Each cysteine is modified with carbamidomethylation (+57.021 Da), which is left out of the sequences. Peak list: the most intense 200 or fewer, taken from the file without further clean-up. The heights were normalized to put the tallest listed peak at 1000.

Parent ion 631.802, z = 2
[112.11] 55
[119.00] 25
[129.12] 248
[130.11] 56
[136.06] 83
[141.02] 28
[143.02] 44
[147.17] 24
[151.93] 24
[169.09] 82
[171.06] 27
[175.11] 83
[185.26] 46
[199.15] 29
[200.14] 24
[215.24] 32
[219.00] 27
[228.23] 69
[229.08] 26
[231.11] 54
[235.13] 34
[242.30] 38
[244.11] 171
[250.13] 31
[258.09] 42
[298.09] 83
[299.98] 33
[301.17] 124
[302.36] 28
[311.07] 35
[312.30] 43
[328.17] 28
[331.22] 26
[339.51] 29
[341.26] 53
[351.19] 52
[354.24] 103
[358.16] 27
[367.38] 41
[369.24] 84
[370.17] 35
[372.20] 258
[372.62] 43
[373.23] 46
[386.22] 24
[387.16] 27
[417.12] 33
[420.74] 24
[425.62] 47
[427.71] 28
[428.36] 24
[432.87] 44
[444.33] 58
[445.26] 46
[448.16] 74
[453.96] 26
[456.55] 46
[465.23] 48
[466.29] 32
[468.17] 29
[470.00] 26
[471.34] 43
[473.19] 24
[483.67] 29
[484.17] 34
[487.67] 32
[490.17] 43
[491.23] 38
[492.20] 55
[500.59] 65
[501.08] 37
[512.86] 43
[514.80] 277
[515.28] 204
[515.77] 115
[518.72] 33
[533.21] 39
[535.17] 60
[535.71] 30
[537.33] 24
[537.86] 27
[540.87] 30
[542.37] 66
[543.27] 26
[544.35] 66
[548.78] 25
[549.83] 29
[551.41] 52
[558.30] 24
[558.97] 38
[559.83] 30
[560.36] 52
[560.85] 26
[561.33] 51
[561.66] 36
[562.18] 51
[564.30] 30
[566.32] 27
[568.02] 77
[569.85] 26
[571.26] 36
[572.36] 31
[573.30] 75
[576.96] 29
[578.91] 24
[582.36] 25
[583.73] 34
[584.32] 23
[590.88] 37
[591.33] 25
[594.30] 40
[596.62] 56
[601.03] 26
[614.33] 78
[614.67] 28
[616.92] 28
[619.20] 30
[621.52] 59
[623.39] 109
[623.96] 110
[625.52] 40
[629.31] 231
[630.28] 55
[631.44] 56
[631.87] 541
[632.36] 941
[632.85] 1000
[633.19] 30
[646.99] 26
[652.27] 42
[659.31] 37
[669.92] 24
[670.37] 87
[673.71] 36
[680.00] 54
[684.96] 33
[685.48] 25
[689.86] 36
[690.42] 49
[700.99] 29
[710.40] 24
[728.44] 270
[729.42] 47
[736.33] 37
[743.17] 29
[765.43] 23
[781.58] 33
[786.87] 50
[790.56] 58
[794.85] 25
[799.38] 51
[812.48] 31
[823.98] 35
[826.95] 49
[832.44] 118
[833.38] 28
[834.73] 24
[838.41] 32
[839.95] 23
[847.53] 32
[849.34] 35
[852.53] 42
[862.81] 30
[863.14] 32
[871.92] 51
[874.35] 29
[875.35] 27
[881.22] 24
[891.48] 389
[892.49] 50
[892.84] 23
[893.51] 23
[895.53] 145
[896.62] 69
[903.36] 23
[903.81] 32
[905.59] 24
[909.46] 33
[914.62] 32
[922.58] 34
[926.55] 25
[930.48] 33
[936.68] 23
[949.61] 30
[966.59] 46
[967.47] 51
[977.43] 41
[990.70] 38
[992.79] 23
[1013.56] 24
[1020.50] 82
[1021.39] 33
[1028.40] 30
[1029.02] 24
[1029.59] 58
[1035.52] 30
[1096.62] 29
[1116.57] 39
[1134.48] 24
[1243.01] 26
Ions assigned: 175.11 = y1 +R, 312.30 = y2 +H, 542.37 = y4 +ET, 629.31 = y5 +S, 728.44 = y6 +V, 891.48 = y7 +Y, 514.80 = y8^2 +H, 235.13 = b2 +AY, 372.20 = b3 +H, 535.17 = b4 +Y, 710.40 = y6-H2O, 354.24 = b3-H2O, 832.44 = b7-H2O, 136.06 = Y immonium, 543.27 = y4+i, 630.28 = y5+i, 729.42 = y6+i, 833.38 = b7-H2O+i, 892.49 = y7+i
Peptide: AYHYVSETHR - confident, 99%
Mods: none | Matched intensity: 18% | Cleavages seen: 7 of 9 | Species: Nitrosopumilus maritimus | Neutral mass: 1261.589 Da | Order not shown by the fragments: A1-Y2, E7-T8

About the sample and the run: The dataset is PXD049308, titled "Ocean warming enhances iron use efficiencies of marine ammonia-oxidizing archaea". Species of origin: Nitrosopumilus maritimus SCM1. The sample: strain: SCM1; material: whole cells; medium: trace metal clean medium with 1 mM ammonia. Digestion of the proteins employed trypsin. Acquired on Orbitrap Fusion. Expect fragment mass errors of up to 0.5 m/z.